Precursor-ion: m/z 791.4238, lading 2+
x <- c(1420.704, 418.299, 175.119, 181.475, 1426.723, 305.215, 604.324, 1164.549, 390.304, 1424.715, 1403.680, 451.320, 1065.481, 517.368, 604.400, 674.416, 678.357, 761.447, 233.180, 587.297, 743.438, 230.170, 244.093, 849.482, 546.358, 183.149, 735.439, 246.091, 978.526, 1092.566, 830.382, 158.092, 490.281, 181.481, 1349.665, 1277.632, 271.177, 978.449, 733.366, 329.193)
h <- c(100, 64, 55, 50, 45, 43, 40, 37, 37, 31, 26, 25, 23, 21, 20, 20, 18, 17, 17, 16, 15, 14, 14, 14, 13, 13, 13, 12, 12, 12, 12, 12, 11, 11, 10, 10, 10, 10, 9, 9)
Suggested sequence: (+304.21)-IVSMNENMALR
Reliability: almost certain
Next best: -
Modifications: a TMTpro tag on the N-terminus
Calculated mass: 1580.8339 Da
Precursor error: -0.6 ppm
Matched intensity: 53%
Bond coverage: 8 of 10
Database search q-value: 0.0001
Taxon: Mus musculus
Stretches of unproven order: M8-L10
Matched peaks: 175.12 y1, 490.28 y4, 604.32 y5, 733.37 y6, 978.45 y8, 1065.48 y9, 1164.55 y10, 418.30 b1, 517.37 b2, 604.40 b3, 735.44 b4, 849.48 b5, 978.53 b6, 1092.57 b7, 158.09 y1-NH3, 271.18 y2-NH3, 587.30 y5-NH3, 830.38 y7-NH3, 390.30 a1, 244.09 int. NE, 246.09 int. MN, 305.22 intact tag

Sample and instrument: The study covers Homo sapiens and Mus musculus. Recorded for this sample: run type: fraction series; material: hippocampus; tmt channels: wild type and Crbn knockout mice (4 each); fraction: 14. Proteolytic enzyme: trypsin. Fragmentation was carried out by HCD, with Orbitrap Eclipse as the instrument.